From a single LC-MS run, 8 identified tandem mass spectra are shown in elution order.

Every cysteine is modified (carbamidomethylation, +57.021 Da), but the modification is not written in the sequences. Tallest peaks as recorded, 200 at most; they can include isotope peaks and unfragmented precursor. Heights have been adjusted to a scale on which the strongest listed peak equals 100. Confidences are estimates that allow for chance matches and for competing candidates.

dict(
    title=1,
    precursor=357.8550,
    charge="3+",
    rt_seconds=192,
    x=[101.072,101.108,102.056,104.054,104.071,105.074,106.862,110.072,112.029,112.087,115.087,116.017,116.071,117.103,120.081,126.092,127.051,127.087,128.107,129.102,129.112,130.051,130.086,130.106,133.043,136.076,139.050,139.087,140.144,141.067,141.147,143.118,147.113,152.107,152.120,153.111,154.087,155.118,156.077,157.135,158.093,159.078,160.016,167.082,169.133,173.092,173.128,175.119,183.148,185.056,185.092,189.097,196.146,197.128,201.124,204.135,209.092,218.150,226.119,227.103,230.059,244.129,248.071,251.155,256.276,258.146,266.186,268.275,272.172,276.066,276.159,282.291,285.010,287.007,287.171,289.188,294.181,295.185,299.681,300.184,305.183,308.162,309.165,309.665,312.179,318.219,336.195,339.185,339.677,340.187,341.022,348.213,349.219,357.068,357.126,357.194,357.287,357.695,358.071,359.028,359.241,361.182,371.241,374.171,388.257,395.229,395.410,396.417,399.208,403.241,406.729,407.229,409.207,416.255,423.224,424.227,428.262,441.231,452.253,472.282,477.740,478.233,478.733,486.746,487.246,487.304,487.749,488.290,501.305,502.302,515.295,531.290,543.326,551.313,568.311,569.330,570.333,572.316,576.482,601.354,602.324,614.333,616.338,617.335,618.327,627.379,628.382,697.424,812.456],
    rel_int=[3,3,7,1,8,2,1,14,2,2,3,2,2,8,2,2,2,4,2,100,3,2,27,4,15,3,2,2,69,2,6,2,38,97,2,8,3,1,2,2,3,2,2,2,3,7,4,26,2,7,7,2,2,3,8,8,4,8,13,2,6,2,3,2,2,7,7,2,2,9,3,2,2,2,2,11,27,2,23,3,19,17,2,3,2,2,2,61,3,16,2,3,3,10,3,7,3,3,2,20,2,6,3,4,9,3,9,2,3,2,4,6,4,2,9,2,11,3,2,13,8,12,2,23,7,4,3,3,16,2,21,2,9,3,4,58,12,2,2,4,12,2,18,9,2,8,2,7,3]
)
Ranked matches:
1) VCDKPK[Crotonyl]EK [99%]
Backbone bonds with an ion: 7 of 7
Assignments:
101.108 → immonium K
102.056 → immonium E
129.102 → y1-18
130.086 → y1-17
133.043 → immonium C(cam)
147.113 → y1
258.146 → y2-18
276.159 → y2
349.219 → y5^2
406.729 → y6^2
472.282 → y3
477.740 → y7-18^2
478.233 → y7-17^2
478.733 → y7-17^2 13C
486.746 → y7^2
487.246 → y7^2 13C
487.749 → y7^2 13C2
551.313 → y4-18
569.330 → y4
570.333 → y4 13C
697.424 → y5
812.456 → y6

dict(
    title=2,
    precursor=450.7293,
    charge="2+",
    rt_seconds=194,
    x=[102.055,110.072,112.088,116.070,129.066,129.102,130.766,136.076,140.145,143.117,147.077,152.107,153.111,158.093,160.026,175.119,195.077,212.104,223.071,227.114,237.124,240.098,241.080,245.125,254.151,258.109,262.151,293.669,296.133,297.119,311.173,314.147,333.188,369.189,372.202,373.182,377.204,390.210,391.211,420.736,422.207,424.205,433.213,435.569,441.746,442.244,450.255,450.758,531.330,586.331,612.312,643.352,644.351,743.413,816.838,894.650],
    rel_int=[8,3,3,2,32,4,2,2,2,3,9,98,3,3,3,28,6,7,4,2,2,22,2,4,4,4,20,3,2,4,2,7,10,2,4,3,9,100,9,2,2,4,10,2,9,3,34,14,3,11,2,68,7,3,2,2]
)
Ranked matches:
1) EQGK[Crotonyl]GASR [99%]
Backbone bonds with an ion: 6 of 7
Assignments:
102.055 → a1
112.088 → immonium R-17
129.066 → int. GA
158.093 → y1-17
175.119 → y1
240.098 → b2-18
241.080 → b2-17
245.125 → y2-17
254.151 → int. GK[Crotonyl]
258.109 → b2
262.151 → y2
293.669 → y5^2
297.119 → b3-18
311.173 → int. GK[Crotonyl]G
333.188 → y3
372.202 → y4-18
373.182 → y4-17
377.204 → y7-18^2
390.210 → y4
391.211 → y4 13C
586.331 → y5
643.352 → y6
644.351 → y6 13C

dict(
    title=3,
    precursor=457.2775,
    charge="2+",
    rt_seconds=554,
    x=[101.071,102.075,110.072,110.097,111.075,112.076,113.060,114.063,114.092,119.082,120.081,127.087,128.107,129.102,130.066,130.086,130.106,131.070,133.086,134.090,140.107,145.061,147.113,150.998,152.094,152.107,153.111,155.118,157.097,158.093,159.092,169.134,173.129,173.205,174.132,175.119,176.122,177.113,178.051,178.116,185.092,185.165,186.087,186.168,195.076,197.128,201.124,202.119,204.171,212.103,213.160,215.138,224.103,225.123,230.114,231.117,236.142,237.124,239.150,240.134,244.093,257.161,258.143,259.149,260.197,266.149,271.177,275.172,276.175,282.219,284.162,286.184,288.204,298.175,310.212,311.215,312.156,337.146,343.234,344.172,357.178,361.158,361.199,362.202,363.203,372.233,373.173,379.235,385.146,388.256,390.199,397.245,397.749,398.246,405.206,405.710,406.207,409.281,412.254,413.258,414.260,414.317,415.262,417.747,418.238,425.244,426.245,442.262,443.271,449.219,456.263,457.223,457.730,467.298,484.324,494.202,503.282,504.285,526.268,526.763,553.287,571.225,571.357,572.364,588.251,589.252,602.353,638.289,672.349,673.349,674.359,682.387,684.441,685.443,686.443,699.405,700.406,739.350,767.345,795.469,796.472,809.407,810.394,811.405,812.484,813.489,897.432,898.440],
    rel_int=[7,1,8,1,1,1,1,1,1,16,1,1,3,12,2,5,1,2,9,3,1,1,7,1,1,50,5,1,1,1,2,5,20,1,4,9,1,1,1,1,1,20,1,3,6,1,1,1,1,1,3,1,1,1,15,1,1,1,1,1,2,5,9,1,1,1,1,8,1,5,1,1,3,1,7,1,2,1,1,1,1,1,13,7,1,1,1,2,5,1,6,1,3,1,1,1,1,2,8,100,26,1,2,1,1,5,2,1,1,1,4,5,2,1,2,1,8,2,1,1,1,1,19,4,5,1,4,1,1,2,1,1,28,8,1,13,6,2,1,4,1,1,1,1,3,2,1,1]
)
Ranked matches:
1) TQISK[Crotonyl]IR [99%]
Backbone bonds with an ion: 5 of 6
Assignments:
101.071 → immonium Q
102.075 → immonium Q 13C
158.093 → y1-17
175.119 → y1
176.122 → y1 13C
202.119 → a2
212.103 → b2-18
230.114 → b2
231.117 → b2 13C
271.177 → y2-17
286.184 → y4^2
288.204 → y2
397.749 → y6-18^2
467.298 → y3-17
484.324 → y3
571.357 → y4
572.364 → y4 13C
684.441 → y5
685.443 → y5 13C
686.443 → y5 13C2
795.469 → y6-17
796.472 → y6-17 13C

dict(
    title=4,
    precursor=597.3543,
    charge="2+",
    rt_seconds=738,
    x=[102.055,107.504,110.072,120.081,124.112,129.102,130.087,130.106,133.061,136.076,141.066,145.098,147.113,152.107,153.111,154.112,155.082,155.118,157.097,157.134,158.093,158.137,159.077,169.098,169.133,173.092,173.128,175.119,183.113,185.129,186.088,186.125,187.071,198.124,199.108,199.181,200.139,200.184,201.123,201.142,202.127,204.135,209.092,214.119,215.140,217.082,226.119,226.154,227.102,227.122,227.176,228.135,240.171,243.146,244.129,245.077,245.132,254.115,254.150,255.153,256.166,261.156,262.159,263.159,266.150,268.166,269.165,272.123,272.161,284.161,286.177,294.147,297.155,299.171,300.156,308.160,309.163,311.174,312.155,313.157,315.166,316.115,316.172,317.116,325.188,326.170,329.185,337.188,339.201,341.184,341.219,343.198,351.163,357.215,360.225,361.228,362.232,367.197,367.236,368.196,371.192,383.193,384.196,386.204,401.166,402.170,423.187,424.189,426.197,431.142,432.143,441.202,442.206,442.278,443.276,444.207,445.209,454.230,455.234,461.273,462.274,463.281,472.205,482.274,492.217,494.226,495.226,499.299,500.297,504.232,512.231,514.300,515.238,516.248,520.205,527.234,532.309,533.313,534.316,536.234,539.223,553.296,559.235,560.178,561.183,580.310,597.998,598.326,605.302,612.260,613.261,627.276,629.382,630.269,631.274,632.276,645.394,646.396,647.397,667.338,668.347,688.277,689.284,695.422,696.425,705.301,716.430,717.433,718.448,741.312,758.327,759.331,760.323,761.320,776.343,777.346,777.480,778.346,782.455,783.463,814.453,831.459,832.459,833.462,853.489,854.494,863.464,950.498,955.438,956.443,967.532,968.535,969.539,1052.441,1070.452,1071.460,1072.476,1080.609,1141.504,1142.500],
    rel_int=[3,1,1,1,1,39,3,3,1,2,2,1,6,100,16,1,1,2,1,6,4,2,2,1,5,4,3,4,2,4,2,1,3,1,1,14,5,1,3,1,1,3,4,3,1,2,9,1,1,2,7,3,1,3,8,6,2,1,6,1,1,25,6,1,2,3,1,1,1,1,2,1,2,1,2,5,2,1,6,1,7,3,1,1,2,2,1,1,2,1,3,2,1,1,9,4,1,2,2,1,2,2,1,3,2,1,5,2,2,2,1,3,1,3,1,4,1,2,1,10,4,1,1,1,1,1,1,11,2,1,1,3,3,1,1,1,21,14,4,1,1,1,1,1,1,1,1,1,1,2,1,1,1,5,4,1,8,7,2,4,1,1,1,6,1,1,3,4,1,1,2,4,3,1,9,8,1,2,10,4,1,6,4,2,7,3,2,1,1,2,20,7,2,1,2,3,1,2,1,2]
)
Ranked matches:
1) ILNASK[Crotonyl]GPAVR [99%]
Backbone bonds with an ion: 7 of 10
Assignments:
158.093 → y1-17
175.119 → y1
199.181 → a2
200.184 → a2 13C
227.176 → b2
339.201 → b6-18^2
341.219 → b3
442.278 → y4
482.274 → y5-17
499.299 → y5
782.455 → y7
783.463 → y7 13C
853.489 → y8
854.494 → y8 13C
950.498 → y9-17
967.532 → y9
968.535 → y9 13C
969.539 → y9 13C2
1080.609 → y10

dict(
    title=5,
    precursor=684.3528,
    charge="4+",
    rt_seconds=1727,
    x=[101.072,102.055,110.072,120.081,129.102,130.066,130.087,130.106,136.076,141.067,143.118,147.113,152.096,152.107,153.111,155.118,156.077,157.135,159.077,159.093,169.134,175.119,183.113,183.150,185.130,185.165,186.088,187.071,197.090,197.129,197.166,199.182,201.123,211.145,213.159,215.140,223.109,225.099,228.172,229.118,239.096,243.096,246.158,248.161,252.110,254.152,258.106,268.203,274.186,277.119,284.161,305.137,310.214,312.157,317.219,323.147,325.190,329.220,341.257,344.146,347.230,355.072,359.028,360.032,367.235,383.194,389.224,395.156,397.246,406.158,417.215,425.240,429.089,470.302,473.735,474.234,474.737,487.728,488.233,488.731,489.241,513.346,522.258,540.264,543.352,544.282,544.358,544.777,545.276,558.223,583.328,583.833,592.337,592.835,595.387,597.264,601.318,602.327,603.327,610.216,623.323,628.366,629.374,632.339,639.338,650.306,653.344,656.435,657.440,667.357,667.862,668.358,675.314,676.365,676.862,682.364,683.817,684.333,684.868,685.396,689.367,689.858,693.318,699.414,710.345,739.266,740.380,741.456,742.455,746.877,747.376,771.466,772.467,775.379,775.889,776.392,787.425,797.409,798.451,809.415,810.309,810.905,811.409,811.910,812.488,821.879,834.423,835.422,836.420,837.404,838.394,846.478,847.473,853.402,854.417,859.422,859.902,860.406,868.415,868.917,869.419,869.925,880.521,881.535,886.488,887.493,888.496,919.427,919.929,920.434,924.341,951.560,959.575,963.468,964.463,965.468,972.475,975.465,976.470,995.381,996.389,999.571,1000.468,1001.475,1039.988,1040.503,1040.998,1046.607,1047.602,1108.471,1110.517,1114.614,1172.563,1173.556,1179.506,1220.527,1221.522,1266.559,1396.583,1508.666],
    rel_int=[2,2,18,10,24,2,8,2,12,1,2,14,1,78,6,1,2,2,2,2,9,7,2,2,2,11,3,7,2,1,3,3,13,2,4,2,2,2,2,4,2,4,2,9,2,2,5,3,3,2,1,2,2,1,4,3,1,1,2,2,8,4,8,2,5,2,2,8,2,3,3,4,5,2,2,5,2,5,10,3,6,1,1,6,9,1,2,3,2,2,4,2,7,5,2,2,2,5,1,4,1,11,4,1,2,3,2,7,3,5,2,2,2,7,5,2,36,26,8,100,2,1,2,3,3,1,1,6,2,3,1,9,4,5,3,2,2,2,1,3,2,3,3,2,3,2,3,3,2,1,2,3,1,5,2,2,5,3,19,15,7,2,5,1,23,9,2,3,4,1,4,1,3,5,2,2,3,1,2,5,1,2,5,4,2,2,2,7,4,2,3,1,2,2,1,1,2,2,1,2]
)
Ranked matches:
1) KVLESAIANAEHNDGADIDDLK[Crotonyl]VTK [99%]
Backbone bonds with an ion: 19 of 24
Assignments:
102.055 → immonium E
110.072 → immonium H
129.102 → y1-18
130.087 → y1-17
130.106 → y1-18 13C
147.113 → y1
211.145 → b2-17
228.172 → b2
248.161 → y2
329.220 → y3-18
341.257 → b3
344.146 → int. DID
347.230 → y3
397.246 → int. K[Crotonyl]VT
425.240 → int. DLK[Crotonyl]
470.302 → b4
540.264 → int. DDLK[Crotonyl]
543.352 → y4
544.358 → y4 13C
628.366 → b6
629.374 → b6 13C
632.339 → b12^2
656.435 → y5
657.440 → y5 13C
689.367 → b13^2
741.456 → b7
742.455 → b7 13C
746.877 → b14^2
747.376 → b14^2 13C
771.466 → y6
772.467 → y6 13C
775.379 → b15^2
810.905 → b16^2
811.409 → b16^2 13C
811.910 → b16^2 13C2
812.488 → b8
859.422 → b17-18^2
859.902 → b17-17^2
860.406 → b17-17^2 13C
868.415 → b17^2
868.917 → b17^2 13C
869.419 → b17^2 13C2
869.925 → b17^2 13C3
886.488 → y7
887.493 → y7 13C
888.496 → y7 13C2
999.571 → y8
1039.988 → b20^2
1114.614 → y9

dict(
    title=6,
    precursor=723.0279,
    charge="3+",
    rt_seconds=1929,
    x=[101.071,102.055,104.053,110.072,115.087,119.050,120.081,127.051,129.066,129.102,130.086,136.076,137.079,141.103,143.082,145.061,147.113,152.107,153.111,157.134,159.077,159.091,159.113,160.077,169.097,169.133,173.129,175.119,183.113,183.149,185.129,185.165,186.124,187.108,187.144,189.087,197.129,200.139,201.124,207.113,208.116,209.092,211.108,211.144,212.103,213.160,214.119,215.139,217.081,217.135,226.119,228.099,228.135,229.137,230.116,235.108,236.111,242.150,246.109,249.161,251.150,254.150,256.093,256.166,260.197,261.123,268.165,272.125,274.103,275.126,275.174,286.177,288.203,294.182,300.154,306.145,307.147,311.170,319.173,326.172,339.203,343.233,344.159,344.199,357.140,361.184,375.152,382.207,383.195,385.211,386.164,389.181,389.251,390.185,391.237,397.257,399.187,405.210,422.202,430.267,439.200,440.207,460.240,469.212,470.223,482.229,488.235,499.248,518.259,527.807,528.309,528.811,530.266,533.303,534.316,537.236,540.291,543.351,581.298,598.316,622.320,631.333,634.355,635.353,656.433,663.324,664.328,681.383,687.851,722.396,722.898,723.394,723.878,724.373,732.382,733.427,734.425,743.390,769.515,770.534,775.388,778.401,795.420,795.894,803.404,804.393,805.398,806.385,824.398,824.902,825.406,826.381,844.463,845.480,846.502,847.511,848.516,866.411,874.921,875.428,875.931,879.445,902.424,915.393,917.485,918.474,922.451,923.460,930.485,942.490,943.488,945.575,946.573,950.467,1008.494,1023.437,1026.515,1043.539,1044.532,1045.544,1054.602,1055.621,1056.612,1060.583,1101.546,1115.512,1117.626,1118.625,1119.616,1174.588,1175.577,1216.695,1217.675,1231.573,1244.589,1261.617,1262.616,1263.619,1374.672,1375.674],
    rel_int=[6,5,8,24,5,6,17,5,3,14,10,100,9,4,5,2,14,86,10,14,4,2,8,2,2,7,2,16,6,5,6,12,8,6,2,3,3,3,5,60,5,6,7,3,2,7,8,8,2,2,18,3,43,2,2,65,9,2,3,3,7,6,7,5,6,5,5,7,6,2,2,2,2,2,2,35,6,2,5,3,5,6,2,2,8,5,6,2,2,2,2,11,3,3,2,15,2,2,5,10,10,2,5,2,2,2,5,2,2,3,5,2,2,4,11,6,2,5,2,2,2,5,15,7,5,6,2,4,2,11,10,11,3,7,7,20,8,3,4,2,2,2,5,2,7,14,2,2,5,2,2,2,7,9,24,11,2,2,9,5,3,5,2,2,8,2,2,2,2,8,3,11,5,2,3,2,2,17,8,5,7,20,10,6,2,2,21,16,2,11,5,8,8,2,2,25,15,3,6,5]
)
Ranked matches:
1) YAALTGSELSMTFNFHHLK [99%]
Backbone bonds with an ion: 16 of 18
Assignments:
102.055 → immonium E
104.053 → immonium M
110.072 → immonium H
120.081 → immonium F
129.102 → y1-18
130.086 → y1-17
136.076 → immonium Y
137.079 → immonium Y 13C
147.113 → y1
207.113 → a2
208.116 → a2 13C
228.099 → int. TGS-18
235.108 → b2
236.111 → b2 13C
246.109 → int. TGS
256.093 → int. GSE-18
256.166 → int. AAL
260.197 → y2
268.165 → int. ALT-18
274.103 → int. GSE
286.177 → int. ALT
306.145 → b3
307.147 → b3 13C
375.152 → int. TGSE
397.257 → y3
534.316 → y4
681.383 → y5
687.851 → y11^2
778.401 → y6-17
795.420 → y6
795.894 → y13^2
824.398 → y14^2
824.902 → y14^2 13C
825.406 → y14^2 13C2
866.411 → y15-17^2
874.921 → y15^2
875.428 → y15^2 13C
875.931 → y15^2 13C2
922.451 → y16-18^2
942.490 → y7
943.488 → y7 13C
1026.515 → y8-17
1043.539 → y8
1174.588 → y9
1244.589 → y10-17
1261.617 → y10
1262.616 → y10 13C
1263.619 → y10 13C2

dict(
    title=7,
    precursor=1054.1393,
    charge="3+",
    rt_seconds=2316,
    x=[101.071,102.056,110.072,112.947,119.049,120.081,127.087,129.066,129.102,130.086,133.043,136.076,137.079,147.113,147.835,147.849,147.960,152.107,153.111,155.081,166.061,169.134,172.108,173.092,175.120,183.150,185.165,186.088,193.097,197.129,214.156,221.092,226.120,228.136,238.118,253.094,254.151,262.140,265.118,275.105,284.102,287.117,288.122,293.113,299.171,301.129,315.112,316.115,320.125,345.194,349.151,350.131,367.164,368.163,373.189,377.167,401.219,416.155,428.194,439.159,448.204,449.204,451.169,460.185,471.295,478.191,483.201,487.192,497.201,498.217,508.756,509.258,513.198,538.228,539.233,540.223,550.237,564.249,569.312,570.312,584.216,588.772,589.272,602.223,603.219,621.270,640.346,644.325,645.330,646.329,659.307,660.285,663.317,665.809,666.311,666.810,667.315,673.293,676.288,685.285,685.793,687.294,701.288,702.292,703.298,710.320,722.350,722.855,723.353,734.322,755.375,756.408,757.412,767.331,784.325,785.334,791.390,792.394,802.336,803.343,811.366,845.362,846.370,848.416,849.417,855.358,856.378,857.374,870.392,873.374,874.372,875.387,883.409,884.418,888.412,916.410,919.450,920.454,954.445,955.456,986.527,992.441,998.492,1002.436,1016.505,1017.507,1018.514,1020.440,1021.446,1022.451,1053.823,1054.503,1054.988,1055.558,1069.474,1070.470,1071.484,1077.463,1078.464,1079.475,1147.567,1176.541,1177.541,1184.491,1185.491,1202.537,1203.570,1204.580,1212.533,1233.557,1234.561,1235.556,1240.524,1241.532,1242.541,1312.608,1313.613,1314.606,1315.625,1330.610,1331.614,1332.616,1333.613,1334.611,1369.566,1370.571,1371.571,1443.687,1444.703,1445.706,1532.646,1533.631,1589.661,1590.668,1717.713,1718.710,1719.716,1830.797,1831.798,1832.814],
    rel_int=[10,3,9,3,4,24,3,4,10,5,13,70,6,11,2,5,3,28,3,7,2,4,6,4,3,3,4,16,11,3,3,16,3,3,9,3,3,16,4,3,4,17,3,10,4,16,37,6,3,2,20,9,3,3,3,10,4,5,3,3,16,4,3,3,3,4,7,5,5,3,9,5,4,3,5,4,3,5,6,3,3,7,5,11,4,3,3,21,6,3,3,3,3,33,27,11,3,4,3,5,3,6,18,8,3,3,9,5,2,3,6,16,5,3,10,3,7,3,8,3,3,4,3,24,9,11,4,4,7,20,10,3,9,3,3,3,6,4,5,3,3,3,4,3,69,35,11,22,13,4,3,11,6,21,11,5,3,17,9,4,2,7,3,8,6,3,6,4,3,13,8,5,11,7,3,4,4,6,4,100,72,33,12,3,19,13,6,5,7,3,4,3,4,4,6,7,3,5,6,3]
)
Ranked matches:
1) YHDADVTAFGYEYGQLPGCPAGFK[Crotonyl]ADDK [99%]
Backbone bonds with an ion: 26 of 27
Assignments:
101.071 → immonium Q
102.056 → immonium E
110.072 → immonium H
120.081 → immonium F
127.087 → int. PG-28
129.066 → int. AG
129.102 → y1-18
130.086 → y1-17
133.043 → immonium C(cam)
136.076 → immonium Y
137.079 → immonium Y 13C
147.113 → y1
155.081 → int. PG
173.092 → int. TA
186.088 → int. GQ
193.097 → int. GY-28
221.092 → int. GY
226.120 → int. PAG
253.094 → int. HD
262.140 → y2
265.118 → int. YE-28
275.105 → int. YE-18
293.113 → int. YE
299.171 → int. GQL
301.129 → b2
315.112 → int. PGC
316.115 → int. PGC 13C
349.151 → int. YGQ
368.163 → int. FGY
373.189 → int. PAGF
377.167 → y3
401.219 → int. GFK[Crotonyl]
416.155 → b3
428.194 → int. LPGC
439.159 → int. HDAD
448.204 → y4
449.204 → y4 13C
478.191 → int. EYGQ
483.201 → int. PGCPA
487.192 → b4
497.201 → int. FGYE
498.217 → int. K[Crotonyl]ADD
508.756 → y9^2
509.258 → y9^2 13C
513.198 → int. GYEY
539.233 → b10^2
540.223 → int. PGCPAG
569.312 → int. PAGFK[Crotonyl]
570.312 → int. PAGFK[Crotonyl] 13C
584.216 → b5-18
588.772 → y10^2
589.272 → y10^2 13C
602.223 → b5
640.346 → int. PAGFK[Crotonyl]A
644.325 → y5
645.330 → y5 13C
646.329 → y5 13C2
665.809 → y12^2
666.311 → y12^2 13C
666.810 → y12^2 13C2
667.315 → y12^2 13C3
673.293 → a6
676.288 → b12-18^2
685.285 → b12^2
685.793 → b12^2 13C
701.288 → b6
702.292 → b6 13C
703.298 → b6 13C2
722.350 → y13^2
722.855 → y13^2 13C
723.353 → y13^2 13C2
784.325 → b7-18
785.334 → b7-18 13C
791.390 → y6
792.394 → y6 13C
802.336 → b7
803.343 → b7 13C
848.416 → y7
849.417 → y7 13C
855.358 → b8-18
873.374 → b8
874.372 → b8 13C
919.450 → y8
920.454 → y8 13C
992.441 → a9
998.492 → y9-18
1002.436 → b9-18
1016.505 → y9
1017.507 → y9 13C
1018.514 → y9 13C2
1020.440 → b9
1021.446 → b9 13C
1022.451 → b9 13C2
1077.463 → b10
1078.464 → b10 13C
1079.475 → b10 13C2
1176.541 → y10
1177.541 → y10 13C
1212.533 → a11
1233.557 → y11
1234.561 → y11 13C
1235.556 → y11 13C2
1240.524 → b11
1241.532 → b11 13C
1242.541 → b11 13C2
1312.608 → y12-18
1313.613 → y12-18 13C
1330.610 → y12
1331.614 → y12 13C
1332.616 → y12 13C2
1333.613 → y12 13C3
1369.566 → b12
1370.571 → b12 13C
1371.571 → b12 13C2
1443.687 → y13
1532.646 → b13
1589.661 → b14
1590.668 → b14 13C
1717.713 → b15
1718.710 → b15 13C
1719.716 → b15 13C2
1830.797 → b16
1831.798 → b16 13C
1832.814 → b16 13C2

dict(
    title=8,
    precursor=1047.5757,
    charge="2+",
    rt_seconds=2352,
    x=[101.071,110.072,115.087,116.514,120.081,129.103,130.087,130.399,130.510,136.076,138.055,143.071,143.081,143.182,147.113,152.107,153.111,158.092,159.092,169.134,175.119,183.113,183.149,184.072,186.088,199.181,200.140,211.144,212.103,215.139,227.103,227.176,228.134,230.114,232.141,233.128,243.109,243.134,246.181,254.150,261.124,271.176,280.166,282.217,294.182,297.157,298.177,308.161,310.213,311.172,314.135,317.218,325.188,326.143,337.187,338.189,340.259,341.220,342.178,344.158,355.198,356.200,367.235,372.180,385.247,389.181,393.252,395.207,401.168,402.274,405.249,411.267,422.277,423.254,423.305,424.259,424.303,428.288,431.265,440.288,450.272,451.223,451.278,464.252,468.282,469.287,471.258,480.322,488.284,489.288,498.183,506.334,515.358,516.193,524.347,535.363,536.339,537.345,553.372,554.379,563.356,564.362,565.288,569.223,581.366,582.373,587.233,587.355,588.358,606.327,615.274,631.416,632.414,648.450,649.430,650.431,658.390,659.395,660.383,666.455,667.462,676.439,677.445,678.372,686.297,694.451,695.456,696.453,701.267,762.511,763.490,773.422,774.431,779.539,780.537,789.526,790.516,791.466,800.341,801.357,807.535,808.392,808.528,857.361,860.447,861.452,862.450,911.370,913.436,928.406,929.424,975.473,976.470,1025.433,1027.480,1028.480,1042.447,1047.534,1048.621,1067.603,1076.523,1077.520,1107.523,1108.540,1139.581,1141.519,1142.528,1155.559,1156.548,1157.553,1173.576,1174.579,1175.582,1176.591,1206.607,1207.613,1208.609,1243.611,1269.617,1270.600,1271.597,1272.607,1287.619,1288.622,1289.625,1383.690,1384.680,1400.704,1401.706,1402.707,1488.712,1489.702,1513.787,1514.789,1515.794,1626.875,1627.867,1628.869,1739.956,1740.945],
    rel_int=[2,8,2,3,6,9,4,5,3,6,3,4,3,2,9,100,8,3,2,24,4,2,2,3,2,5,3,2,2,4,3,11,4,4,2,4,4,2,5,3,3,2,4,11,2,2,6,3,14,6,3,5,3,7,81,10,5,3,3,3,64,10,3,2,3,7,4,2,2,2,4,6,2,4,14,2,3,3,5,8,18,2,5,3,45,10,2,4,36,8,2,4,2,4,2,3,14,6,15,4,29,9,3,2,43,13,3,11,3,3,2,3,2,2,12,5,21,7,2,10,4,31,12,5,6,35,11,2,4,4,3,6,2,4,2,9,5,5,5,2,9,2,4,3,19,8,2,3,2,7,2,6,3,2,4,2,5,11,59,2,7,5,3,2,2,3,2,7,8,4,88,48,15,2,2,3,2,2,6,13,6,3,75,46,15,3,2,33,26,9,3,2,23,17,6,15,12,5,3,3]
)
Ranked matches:
1) GTK[Crotonyl]ILLINPTDSDAVGNAVK [99%]
Backbone bonds with an ion: 17 of 19
Assignments:
129.103 → y1-18
130.087 → y1-17
147.113 → y1
158.092 → int. NA-28
186.088 → int. NA
199.181 → int. IL-28
200.140 → int. IN-28
212.103 → int. NP
227.176 → int. IL
228.134 → int. IN
243.109 → int. GNA
246.181 → y2
280.166 → int. TK[Crotonyl]-18
282.217 → int. K[Crotonyl]I-28
298.177 → int. TK[Crotonyl]
310.213 → int. K[Crotonyl]I
314.135 → int. PTD
317.218 → y3
325.188 → int. INP
337.187 → b3-18
338.189 → b3-18 13C
340.259 → int. ILL
341.220 → int. LIN
342.178 → int. AVGN
355.198 → b3
356.200 → b3 13C
401.168 → int. PTDS
431.265 → y4
440.288 → a4
450.272 → b4-18
451.278 → b4-18 13C
468.282 → b4
469.287 → b4 13C
471.258 → y5-17
488.284 → y5
489.288 → y5 13C
516.193 → int. PTDSD
524.347 → int. TK[Crotonyl]IL
553.372 → a5
554.379 → a5 13C
563.356 → b5-18
564.362 → b5-18 13C
581.366 → b5
582.373 → b5 13C
587.233 → int. PTDSDA
587.355 → y6
588.358 → y6 13C
658.390 → y7
659.395 → y7 13C
666.455 → a6
667.462 → a6 13C
676.439 → b6-18
677.445 → b6-18 13C
694.451 → b6
695.456 → b6 13C
696.453 → b6 13C2
773.422 → y8
774.431 → y8 13C
779.539 → a7
780.537 → a7 13C
789.526 → b7-18
790.516 → b7-17
807.535 → b7
860.447 → y9
861.452 → y9 13C
862.450 → y9 13C2
975.473 → y10
976.470 → y10 13C
1076.523 → y11
1077.520 → y11 13C
1155.559 → y12-18
1156.548 → y12-17
1157.553 → y12-17 13C
1173.576 → y12
1174.579 → y12 13C
1175.582 → y12 13C2
1176.591 → y12 13C3
1269.617 → y13-18
1270.600 → y13-17
1271.597 → y13-17 13C
1272.607 → y13-17 13C2
1287.619 → y13
1288.622 → y13 13C
1289.625 → y13 13C2
1400.704 → y14
1401.706 → y14 13C
1402.707 → y14 13C2
1513.787 → y15
1514.789 → y15 13C
1515.794 → y15 13C2
1626.875 → y16
1627.867 → y16 13C
1628.869 → y16 13C2
1739.956 → y17
1740.945 → y17 13C

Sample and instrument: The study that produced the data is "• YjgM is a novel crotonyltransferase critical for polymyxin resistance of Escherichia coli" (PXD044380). The material is from Escherichia coli. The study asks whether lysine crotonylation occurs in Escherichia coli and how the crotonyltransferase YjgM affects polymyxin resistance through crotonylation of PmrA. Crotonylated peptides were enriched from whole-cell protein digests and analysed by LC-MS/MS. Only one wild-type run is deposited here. Whole-cell protein digested with trypsin; crotonyl-lysine peptides enriched with anti-crotonyl resin; nanoLC on a 15 cm C18 column with a 40 min gradient; NSI Q Exactive Plus MS/MS. Sample details: material: whole-cell protein; genotype: wild type; extract: crotonyl-lysine peptide enrichment. Proteolysis: trypsin. The experiment used HCD for fragmentation.